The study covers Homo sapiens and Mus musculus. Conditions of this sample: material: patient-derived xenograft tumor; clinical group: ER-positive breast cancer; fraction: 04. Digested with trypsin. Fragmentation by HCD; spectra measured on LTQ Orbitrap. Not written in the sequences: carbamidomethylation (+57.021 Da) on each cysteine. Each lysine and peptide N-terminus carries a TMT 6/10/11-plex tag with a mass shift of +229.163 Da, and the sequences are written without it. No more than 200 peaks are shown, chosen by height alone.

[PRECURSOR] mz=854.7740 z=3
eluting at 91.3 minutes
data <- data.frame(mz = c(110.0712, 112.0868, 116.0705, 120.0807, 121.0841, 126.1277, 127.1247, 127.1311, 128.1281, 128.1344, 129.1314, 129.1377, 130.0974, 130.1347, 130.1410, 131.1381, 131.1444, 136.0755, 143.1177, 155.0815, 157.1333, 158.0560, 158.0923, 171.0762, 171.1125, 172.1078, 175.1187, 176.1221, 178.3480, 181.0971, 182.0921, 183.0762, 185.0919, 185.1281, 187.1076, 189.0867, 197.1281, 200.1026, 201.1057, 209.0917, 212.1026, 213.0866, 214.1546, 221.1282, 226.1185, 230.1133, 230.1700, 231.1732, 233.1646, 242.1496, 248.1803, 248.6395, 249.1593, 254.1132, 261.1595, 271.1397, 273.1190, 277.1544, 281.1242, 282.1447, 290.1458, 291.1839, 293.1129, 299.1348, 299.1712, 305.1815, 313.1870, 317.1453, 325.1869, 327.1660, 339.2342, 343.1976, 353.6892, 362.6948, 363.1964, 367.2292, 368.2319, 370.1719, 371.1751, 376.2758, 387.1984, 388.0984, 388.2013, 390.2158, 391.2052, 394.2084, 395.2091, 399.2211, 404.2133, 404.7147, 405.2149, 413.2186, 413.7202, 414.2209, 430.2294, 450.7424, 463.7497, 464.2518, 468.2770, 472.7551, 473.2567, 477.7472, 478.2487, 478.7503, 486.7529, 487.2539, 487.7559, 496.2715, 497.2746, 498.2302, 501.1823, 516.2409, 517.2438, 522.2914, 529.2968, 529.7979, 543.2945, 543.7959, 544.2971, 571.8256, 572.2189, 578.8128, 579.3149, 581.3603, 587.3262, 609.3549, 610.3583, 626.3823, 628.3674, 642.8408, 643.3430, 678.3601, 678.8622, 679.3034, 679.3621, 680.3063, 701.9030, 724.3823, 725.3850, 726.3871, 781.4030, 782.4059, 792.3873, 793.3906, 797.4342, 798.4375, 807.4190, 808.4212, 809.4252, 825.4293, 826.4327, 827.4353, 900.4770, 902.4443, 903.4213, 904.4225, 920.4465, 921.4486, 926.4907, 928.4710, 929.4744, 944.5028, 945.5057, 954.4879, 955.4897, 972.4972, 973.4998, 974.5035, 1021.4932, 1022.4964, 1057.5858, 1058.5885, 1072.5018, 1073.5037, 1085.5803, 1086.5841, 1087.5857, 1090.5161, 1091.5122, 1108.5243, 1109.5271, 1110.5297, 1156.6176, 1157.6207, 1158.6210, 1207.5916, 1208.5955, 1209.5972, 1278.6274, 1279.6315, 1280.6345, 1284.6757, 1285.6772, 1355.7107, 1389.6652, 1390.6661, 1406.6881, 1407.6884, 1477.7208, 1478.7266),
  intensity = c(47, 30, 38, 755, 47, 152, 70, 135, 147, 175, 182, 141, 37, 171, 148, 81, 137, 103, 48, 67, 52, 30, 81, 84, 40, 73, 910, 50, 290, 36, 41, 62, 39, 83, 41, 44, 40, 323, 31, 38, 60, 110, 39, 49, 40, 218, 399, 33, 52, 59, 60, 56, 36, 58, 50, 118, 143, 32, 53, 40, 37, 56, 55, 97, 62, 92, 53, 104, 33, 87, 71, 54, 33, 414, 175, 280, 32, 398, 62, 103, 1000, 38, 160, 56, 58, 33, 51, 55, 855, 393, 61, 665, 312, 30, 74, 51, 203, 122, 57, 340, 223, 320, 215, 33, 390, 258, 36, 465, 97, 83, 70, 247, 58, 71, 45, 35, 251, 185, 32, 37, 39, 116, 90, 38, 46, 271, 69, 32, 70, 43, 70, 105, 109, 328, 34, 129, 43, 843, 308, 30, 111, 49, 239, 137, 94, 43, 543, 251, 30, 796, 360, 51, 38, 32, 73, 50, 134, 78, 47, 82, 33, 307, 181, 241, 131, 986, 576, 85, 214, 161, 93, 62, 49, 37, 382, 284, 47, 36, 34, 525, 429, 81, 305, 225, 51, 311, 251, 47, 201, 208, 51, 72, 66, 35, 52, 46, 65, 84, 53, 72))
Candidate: HELDTFLAQAVSTQLYEPDR [near certain, 99%]
Modified residues: only the fixed ones
Molecular formula: C111[13C]4H177N28[15N]O37
Calculated monoisotopic mass: 2561.2965 Da
Precursor mass error: +1.4 ppm
Intensity explained: 88%
Bond coverage: 19 of 19
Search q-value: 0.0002
From protein: Constitutive coactivator of PPAR-gamma-like protein 2 (FAM120C, Q9NX05)
Position in protein: 785-804
Taxon: Homo sapiens
Neutral mass: 2561.300 Da
Order not fixed by the main ion series: none
Explained peaks: 110.07 imm. H; 112.09 imm. R-NH3; 120.08 imm. F; 121.08 imm. F+i; 126.13 reporter ion; 127.12 reporter ion; 127.13 reporter ion; 128.13 reporter ion; 128.13 reporter ion; 129.13 reporter ion; 129.14 reporter ion; 130.13 reporter ion; 130.14 reporter ion; 131.14 reporter ion; 131.14 reporter ion; 136.08 imm. Y; 143.12 int(AV-CO); 157.13 int(LA-CO); 158.09 y1-NH3; 171.08 int(ST-H2O); 171.11 int(AV); 172.11 int(AQ-CO); 175.12 y1; 176.12 y1+i; 185.09 int(PD-CO); 185.13 int(LA); 187.11 int(VS); 189.09 int(ST); 200.10 int(AQ); 201.11 int(AQ)+i; 212.10 int(TQ-H2O); 213.09 int(PD); 214.15 int(QL-CO); 230.11 int(TQ); 230.17 intact tag; 231.17 intact tag+i; 233.16 int(FL-CO); 242.15 int(QL); 248.64 b2^2; 249.16 int(LY-CO); 261.16 int(FL); 271.14 int(AQA); 273.12 y2-NH3; 277.15 int(LY); 290.15 y2; 293.11 int(YE); 299.13 int(STQ-H2O); 299.17 int(QAV); 305.18 b3^2; 313.19 int(LAQ); 317.15 int(STQ); 325.19 int(TQL-H2O); 339.23 a1; 343.20 int(TQL); 353.69 b4-H2O^2; 362.69 b4^2; 363.20 b4^2+i; 367.23 b1; 368.23 b1+i; 370.17 y3-NH3; 371.18 y3-NH3+i; 387.20 y3; 388.20 y3+i; 404.21 b5-H2O^2; 404.71 b5-H2O^2+i; 405.21 int(QLY); 413.22 b5^2; 413.72 b5^2+i; 414.22 b5^2+2i; 430.23 int(STQL); 468.28 a2; 477.75 b6-H2O^2; 478.25 b6-H2O^2+i; 478.75 b6-H2O^2+2i; 486.75 b6^2; 487.25 b6^2+i; 487.76 b6^2+2i; 496.27 b2; 497.27 b2+i; 498.23 y4-H2O; 516.24 y4; 517.24 y4+i; 543.29 b7^2; 543.80 b7^2+i; 544.30 b7^2+2i; 578.81 b8^2; 579.31 b8^2+i; 581.36 a3; 609.35 b3; 610.36 b3+i; 642.84 b9^2; 678.36 b10^2; 678.86 b10^2+i; 679.30 y5; 679.36 b10^2+2i; 680.31 y5+i; 724.38 b4; 725.39 b4+i; 726.39 b4+2i; 792.39 y6; 793.39 y6+i; 797.43 a5; 798.44 a5+i; 807.42 b5-H2O; 808.42 b5-H2O+i; 809.43 b5-H2O+2i; 825.43 b5; 826.43 b5+i; 827.44 b5+2i; 903.42 y7-NH3; 904.42 y7-NH3+i; 920.45 y7; 921.45 y7+i; 944.50 a6; 945.51 a6+i; 954.49 b6-H2O; 955.49 b6-H2O+i; 972.50 b6; 973.50 b6+i; 974.50 b6+2i; 1021.49 y8; 1022.50 y8+i; 1057.59 a7; 1058.59 a7+i; 1085.58 b7; 1086.58 b7+i; 1087.59 b7+2i; 1090.52 y9-H2O; 1091.51 y9-H2O+i; 1108.52 y9; 1109.53 y9+i; 1110.53 y9+2i; 1156.62 b8; 1157.62 b8+i; 1158.62 b8+2i; 1207.59 y10; 1208.60 y10+i; 1209.60 y10+2i; 1278.63 y11; 1279.63 y11+i; 1280.63 y11+2i; 1284.68 b9; 1285.68 b9+i; 1355.71 b10; 1389.67 y12-NH3; 1390.67 y12-NH3+i; 1406.69 y12; 1407.69 y12+i; 1477.72 y13; 1478.73 y13+i